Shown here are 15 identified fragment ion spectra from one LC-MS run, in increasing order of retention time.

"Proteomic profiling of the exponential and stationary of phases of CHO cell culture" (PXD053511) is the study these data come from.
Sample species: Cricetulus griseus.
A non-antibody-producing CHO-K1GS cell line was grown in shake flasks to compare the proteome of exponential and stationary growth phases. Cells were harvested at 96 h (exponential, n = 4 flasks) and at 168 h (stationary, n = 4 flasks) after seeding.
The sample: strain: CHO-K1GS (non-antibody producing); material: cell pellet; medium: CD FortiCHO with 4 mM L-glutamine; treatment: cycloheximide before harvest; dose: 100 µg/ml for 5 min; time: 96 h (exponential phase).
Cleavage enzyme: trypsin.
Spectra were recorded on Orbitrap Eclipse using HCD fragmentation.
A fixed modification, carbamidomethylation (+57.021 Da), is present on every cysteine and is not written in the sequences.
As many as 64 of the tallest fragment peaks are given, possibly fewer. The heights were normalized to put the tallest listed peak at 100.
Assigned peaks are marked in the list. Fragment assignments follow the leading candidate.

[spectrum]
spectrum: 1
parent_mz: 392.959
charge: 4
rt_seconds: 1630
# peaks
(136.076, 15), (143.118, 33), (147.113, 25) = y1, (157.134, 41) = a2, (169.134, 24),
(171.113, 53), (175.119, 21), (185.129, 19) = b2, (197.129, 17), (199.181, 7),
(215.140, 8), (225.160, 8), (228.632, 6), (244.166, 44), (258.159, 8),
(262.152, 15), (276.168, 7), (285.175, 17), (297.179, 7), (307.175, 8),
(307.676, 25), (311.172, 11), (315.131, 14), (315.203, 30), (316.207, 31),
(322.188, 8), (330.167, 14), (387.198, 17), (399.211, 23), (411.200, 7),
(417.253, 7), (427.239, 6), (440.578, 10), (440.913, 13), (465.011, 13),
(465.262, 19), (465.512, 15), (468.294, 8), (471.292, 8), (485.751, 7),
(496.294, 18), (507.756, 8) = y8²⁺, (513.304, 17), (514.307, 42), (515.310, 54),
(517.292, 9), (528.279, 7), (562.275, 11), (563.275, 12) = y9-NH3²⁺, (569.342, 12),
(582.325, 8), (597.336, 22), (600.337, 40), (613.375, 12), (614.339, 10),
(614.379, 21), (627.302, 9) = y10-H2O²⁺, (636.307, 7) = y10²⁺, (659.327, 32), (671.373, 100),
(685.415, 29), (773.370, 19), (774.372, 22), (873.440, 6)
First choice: AIIEQHQDKDLMK
Match confidence: 0.90
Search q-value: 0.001
Organism: Cricetulus griseus
Apparently also in the isolation window: TERPLPVNPYHSR/4 at m/z 392.21, with 175.119: y1; 262.152: y2; 387.198: b3; 399.211: y3; 562.275: y4; 597.336: b5; 659.327: y5; 773.370: y6

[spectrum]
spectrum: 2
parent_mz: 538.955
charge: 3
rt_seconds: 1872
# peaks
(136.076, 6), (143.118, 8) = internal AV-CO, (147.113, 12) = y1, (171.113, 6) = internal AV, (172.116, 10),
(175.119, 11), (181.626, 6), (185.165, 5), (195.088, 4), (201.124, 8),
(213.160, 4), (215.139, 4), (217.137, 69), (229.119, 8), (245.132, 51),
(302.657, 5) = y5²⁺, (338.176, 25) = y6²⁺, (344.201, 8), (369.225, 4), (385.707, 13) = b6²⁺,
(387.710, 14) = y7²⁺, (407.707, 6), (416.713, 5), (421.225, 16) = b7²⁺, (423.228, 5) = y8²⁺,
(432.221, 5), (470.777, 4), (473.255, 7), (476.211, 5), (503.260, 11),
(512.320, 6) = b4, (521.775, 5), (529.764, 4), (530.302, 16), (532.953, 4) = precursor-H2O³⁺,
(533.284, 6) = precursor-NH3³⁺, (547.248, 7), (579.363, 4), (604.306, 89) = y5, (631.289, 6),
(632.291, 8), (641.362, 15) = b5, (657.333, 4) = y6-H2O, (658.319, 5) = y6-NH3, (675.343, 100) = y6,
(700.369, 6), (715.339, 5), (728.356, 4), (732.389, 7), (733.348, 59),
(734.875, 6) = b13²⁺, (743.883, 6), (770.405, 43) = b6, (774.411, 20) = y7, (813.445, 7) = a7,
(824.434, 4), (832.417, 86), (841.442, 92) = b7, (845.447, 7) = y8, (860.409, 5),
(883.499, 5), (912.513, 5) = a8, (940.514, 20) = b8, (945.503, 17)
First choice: IRELEEAVAGERDK
Match confidence: 0.99
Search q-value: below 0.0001
Apparently also in the isolation window: MLVETAQER/2 at m/z 538.78, with 175.119: y1; 245.132: b2; 344.201: b3; 432.221: y3; 503.260: y4; 733.348: y6; 832.417: y7; 945.503: y8

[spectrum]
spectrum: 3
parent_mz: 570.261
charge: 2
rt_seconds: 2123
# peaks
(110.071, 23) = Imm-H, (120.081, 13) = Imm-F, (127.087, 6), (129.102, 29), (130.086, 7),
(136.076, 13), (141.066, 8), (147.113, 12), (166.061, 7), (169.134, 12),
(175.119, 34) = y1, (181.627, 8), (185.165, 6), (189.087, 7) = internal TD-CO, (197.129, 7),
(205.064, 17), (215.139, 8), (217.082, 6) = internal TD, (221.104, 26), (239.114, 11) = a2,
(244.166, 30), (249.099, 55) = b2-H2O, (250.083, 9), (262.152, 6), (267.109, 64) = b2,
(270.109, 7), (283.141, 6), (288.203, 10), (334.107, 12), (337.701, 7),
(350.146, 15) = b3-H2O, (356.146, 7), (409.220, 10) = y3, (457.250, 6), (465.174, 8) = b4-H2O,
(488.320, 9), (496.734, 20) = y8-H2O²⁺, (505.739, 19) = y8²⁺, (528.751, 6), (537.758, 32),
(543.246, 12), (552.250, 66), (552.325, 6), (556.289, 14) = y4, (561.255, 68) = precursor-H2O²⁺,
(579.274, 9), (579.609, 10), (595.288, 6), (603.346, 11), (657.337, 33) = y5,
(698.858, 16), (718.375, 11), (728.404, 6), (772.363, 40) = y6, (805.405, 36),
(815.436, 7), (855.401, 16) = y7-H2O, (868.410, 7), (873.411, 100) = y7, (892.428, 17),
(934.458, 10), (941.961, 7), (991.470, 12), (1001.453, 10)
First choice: EHTDTFSFR
Match confidence: 0.99
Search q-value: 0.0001

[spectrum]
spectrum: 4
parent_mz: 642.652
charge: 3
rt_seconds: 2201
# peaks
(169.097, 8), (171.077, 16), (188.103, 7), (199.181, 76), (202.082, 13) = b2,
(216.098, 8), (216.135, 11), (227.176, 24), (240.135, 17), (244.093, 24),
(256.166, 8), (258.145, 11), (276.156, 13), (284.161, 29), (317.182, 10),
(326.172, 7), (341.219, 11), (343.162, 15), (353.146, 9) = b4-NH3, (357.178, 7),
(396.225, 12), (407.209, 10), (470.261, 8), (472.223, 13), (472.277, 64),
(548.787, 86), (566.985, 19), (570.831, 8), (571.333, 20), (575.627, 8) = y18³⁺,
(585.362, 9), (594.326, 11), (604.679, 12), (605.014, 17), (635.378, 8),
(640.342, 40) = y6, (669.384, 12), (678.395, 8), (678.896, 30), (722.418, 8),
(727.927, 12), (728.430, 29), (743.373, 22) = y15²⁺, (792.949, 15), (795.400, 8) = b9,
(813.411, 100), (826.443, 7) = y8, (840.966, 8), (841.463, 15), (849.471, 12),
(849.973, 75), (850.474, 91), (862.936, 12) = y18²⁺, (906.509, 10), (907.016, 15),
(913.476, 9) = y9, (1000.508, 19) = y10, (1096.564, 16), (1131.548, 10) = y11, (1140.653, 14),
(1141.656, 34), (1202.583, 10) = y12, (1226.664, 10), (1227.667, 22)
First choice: SNPAAPSVAMSSSVPHSTAK
Match confidence: 0.90
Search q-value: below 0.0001

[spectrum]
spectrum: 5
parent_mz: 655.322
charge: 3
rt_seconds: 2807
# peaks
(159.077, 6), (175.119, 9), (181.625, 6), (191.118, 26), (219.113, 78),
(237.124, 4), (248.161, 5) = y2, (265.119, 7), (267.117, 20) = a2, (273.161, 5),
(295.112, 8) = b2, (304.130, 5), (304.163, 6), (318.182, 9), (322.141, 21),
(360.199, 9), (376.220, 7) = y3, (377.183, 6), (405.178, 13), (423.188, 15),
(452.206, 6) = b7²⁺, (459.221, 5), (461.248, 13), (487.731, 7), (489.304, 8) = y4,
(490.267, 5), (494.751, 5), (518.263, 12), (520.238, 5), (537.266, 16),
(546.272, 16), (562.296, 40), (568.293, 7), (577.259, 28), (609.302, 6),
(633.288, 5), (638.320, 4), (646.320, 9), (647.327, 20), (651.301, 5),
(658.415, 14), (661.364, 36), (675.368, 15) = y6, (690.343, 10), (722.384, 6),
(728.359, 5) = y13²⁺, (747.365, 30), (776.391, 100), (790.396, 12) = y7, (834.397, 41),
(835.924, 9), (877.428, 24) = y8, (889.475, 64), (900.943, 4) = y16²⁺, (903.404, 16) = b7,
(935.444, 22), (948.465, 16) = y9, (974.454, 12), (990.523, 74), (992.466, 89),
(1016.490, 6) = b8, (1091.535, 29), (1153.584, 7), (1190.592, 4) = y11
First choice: YMLTHQELASDGEIQTK
Match confidence: 0.90
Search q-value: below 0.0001
Organism: Cricetulus griseus

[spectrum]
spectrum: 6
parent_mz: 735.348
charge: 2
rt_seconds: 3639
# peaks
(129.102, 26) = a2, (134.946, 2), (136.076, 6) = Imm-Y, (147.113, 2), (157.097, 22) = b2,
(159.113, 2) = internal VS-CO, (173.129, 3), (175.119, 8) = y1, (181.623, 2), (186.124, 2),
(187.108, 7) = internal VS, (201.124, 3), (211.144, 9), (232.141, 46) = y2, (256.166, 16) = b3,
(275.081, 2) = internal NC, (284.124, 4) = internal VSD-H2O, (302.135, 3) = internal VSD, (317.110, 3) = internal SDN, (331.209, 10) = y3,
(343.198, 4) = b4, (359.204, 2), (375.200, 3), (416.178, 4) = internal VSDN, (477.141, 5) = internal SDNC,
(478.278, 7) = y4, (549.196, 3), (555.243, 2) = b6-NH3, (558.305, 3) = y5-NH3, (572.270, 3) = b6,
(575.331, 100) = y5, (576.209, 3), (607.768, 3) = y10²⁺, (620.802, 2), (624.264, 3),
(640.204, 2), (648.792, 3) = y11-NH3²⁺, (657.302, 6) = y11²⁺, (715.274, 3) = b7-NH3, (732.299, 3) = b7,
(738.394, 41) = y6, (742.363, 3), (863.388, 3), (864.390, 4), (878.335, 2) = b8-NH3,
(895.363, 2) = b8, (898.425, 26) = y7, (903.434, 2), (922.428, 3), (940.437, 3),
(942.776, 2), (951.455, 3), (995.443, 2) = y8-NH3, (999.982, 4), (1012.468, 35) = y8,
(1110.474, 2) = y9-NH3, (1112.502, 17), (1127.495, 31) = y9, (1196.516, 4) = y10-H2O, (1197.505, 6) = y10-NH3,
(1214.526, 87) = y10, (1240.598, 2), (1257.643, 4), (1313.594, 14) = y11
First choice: GVVSDNCYPFVGR
Match confidence: 0.99
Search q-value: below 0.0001
Organism: Cricetulus griseus

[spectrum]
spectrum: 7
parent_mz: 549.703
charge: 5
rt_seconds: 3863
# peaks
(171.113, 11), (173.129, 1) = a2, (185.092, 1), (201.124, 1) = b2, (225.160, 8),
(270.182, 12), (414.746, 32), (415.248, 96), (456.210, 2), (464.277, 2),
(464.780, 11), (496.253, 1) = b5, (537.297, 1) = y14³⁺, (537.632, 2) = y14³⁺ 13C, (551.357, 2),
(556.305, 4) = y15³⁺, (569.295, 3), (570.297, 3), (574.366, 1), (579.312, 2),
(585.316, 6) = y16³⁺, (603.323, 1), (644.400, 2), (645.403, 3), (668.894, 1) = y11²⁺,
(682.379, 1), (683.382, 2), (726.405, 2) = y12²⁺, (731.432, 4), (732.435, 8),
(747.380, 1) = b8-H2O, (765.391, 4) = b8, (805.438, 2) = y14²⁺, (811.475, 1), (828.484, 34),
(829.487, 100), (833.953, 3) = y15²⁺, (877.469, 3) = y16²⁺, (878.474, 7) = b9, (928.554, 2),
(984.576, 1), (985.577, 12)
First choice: TVAHSPTALISGGTDTHLVIRPLMEK
Match confidence: 0.90
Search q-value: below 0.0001
Organism: Cricetulus griseus
Apparently also in the isolation window: IGVPSAAEIIK/2 at m/z 549.33, with 171.113: b2; 270.182: b3; 644.400: y6; 731.432: y7; 828.484: y8; 984.576: y10

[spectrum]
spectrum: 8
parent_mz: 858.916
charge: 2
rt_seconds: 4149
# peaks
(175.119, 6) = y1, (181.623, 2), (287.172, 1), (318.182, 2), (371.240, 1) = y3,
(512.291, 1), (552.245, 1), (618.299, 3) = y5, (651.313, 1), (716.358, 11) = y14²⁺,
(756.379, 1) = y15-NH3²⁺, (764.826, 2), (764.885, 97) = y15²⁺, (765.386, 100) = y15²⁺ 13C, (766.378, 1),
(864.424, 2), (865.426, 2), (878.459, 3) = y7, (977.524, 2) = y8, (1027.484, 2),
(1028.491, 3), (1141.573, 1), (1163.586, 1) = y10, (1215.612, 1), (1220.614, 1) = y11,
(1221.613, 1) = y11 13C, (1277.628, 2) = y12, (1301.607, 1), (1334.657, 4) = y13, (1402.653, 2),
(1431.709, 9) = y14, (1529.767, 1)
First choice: GMPPGGGGEVLFSCPVR
Match confidence: 0.99
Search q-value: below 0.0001

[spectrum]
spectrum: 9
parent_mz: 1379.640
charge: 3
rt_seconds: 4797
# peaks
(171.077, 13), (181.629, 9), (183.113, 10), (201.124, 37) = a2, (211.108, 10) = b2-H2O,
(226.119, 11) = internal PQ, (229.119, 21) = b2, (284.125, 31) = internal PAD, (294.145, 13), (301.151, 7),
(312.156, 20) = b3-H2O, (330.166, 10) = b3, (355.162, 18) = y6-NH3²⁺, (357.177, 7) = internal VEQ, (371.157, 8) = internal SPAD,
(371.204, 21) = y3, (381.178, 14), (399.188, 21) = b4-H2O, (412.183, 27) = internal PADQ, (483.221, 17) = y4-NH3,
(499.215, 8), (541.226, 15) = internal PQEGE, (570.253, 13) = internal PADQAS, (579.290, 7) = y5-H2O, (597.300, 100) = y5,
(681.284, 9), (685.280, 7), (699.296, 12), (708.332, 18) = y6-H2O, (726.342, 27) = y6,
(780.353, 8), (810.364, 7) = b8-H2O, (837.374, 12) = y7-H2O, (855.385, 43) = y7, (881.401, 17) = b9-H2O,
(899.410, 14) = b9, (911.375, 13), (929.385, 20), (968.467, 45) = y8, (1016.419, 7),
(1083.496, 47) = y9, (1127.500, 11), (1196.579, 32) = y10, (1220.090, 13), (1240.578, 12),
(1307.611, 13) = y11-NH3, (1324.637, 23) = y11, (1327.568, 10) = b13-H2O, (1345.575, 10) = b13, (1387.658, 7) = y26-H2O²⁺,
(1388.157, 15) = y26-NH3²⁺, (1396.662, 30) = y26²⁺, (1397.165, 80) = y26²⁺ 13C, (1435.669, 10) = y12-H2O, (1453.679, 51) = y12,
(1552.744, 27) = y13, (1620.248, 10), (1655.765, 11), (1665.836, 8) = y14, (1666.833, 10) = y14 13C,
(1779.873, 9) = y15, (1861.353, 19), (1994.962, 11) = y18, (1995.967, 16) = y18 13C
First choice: EVTSPADQASETEPQEGEGSLGSANLVEQLDIEEPEHSK
Match confidence: 0.90
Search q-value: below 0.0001
Organism: Cricetulus griseus

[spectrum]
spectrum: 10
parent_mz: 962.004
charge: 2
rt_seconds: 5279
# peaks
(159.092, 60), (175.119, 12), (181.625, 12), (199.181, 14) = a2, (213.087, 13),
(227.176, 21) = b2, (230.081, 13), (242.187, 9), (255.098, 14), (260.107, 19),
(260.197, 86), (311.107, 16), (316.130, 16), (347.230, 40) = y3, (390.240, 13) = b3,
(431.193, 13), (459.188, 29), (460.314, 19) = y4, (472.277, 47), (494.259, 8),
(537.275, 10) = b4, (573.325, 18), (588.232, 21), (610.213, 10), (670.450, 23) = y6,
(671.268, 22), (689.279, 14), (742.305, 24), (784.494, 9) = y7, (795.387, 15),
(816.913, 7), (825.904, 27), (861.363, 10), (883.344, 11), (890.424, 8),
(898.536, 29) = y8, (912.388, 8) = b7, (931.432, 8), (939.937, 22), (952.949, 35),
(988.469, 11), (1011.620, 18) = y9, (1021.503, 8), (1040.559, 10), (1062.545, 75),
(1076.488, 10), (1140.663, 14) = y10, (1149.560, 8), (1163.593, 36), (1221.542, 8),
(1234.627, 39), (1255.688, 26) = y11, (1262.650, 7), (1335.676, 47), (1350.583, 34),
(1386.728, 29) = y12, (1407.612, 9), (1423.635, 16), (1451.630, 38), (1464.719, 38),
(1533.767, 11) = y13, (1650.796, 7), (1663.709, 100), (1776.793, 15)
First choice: ILYM[+15.9949]MDEINNPIITVK
Match confidence: 0.99
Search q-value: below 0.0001
Organism: Cricetulus griseus

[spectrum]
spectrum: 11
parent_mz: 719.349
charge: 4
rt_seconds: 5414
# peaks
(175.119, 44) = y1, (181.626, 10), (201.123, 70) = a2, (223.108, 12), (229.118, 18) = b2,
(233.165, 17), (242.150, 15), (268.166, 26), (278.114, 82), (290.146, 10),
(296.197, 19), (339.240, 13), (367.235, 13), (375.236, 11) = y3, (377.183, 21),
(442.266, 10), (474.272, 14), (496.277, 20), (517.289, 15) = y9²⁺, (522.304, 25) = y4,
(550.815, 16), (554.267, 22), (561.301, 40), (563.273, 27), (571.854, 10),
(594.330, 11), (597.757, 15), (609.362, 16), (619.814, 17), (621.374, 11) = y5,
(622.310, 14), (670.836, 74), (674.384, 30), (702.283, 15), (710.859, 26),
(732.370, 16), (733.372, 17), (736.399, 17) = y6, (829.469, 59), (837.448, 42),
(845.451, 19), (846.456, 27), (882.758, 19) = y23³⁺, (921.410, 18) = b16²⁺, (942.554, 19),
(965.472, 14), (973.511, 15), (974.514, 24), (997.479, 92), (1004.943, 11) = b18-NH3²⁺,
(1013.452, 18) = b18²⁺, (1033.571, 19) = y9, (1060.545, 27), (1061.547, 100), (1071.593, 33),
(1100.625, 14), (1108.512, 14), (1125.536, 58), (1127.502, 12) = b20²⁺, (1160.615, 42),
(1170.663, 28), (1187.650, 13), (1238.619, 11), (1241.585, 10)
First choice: DLDDGEARDEEEKEPLPSLDVFLSR
Match confidence: 0.90
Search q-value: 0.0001
Organism: Cricetulus griseus
Apparently also in the isolation window: LSIQCYLSALDR/2 at m/z 719.87, with 290.146: y2; 442.266: b4; 474.272: y4; 561.301: y5; 674.384: y6; 837.448: y7; 965.472: b8; 997.479: y8; 1125.536: y9; 1238.619: y10

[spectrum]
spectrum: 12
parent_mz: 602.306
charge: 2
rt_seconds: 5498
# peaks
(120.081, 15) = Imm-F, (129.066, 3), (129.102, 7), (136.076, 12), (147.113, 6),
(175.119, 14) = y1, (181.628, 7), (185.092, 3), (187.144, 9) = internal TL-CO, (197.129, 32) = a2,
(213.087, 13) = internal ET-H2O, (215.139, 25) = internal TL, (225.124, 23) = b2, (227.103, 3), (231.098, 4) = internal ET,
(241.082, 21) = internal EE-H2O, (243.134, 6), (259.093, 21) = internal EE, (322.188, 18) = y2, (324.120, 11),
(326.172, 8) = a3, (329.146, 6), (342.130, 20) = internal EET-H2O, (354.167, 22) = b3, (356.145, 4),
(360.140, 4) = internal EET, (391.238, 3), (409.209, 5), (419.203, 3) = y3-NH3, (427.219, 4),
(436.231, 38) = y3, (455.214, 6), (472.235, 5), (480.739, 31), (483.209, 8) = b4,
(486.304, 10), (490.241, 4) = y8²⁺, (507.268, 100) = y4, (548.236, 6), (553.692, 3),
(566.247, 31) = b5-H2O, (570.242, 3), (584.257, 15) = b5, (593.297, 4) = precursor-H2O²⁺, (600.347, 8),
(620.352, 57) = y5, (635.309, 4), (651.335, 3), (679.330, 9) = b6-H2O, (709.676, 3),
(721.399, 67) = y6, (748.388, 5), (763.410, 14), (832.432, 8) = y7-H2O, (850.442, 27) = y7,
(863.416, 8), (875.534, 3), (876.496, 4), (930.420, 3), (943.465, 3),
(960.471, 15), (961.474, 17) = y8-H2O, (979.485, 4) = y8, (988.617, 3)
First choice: [-17.0265]-QIEETLANFR
Match confidence: 0.99
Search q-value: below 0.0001
Apparently also in the isolation window: ELPDLEDLMK/2 at m/z 601.80, with 147.113: y1; 243.134: b2; 391.238: y3; 455.214: b4; 635.309: y5; 748.388: y6; 863.416: y7; 960.471: y8

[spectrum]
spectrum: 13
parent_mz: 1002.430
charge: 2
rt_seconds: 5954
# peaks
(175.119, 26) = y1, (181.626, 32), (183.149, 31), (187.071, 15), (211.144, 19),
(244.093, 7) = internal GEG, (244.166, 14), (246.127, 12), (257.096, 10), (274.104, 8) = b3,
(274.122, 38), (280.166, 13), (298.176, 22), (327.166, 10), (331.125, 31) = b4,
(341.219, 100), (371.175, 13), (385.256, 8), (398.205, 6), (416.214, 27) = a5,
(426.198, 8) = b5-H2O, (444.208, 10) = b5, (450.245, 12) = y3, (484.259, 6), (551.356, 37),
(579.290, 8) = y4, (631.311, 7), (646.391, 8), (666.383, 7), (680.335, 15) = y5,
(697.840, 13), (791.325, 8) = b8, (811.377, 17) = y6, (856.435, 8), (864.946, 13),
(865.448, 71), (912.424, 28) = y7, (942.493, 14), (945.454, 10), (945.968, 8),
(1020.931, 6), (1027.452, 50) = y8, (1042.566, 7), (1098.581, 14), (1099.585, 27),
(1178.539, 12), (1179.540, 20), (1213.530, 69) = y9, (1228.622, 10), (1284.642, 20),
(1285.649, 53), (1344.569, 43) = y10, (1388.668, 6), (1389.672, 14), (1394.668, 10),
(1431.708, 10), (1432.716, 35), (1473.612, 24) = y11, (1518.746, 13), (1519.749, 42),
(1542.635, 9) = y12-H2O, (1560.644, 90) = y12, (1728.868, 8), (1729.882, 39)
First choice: SGEGISEMWDTMTEFQR
Match confidence: 0.99
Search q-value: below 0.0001
Organism: Cricetulus griseus
Apparently also in the isolation window: LCPLSFGEGVEFDPLPPK/2 at m/z 1001.51, with 244.166: y2; 274.122: b2; 341.219: y3; 371.175: b3; 484.259: b4; 551.356: y5; 666.383: y6; 942.493: y8; 1098.581: y10; 1284.642: y12; 1431.708: y13; 1518.746: y14

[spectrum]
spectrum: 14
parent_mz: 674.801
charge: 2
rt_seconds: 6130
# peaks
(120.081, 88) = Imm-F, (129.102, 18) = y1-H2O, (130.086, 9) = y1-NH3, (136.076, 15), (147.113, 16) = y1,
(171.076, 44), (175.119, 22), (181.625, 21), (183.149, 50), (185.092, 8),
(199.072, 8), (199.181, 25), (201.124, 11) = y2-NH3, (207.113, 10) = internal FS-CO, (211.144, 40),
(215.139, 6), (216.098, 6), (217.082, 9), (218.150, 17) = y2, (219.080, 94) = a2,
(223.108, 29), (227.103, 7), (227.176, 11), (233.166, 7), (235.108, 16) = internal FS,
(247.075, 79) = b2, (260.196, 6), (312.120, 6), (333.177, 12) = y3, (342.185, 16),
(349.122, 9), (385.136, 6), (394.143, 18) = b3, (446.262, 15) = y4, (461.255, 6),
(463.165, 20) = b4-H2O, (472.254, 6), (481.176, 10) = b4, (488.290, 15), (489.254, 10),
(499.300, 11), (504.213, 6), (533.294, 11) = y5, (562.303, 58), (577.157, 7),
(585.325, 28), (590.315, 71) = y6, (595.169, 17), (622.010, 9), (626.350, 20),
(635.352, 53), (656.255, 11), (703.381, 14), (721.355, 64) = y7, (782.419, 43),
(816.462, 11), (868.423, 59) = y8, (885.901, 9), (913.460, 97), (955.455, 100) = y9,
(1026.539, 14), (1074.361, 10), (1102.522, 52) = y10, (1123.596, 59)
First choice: DMFSFMGSLDAK
Match confidence: 0.99
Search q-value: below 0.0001
Apparently also in the isolation window: ILPIMFPSLYR/2 at m/z 675.39, with 175.119: y1; 227.176: b2; 635.352: y5; 782.419: y6; 913.460: y7; 1026.539: y8; 1123.596: y9

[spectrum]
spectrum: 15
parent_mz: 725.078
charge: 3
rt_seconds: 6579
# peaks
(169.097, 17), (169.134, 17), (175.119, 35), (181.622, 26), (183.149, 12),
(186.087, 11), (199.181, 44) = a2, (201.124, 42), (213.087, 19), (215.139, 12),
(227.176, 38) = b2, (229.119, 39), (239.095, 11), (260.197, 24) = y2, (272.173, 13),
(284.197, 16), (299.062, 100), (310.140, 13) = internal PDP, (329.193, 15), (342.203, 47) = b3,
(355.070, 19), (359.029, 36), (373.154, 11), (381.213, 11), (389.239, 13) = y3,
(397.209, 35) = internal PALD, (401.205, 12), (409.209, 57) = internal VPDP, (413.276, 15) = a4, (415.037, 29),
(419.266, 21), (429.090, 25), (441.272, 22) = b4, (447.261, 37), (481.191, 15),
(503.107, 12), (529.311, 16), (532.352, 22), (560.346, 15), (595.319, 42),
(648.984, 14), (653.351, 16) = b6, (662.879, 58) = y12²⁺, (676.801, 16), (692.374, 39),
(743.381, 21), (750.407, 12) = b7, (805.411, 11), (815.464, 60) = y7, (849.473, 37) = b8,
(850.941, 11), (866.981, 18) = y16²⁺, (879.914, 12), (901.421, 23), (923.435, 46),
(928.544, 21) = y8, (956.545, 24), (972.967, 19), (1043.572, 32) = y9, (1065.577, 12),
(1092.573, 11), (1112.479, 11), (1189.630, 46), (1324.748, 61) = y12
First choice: LIDVPDPVPALDLGQQLEIK
Match confidence: 0.99
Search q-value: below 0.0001